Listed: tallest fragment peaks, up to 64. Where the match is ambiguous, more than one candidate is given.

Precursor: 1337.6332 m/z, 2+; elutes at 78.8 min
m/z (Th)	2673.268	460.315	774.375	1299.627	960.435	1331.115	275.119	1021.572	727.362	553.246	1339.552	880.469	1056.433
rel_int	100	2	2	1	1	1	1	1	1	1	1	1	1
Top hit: C[+57.0215]LIC[+57.0215]NIADTPDLC[+57.0215]DYYLGGIVTK
ID confidence: 60%
Measured neutral mass: 2673.252 Da
Fragment annotation: 460.315 = y4, 774.375 = b6, 960.435 = b8

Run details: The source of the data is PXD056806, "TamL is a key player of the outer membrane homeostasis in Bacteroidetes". The material is from Flavobacterium johnsoniae. Conditions of this sample: medium: CYE medium. Cleaved with trypsin. Instrument of acquisition: timsTOF Pro.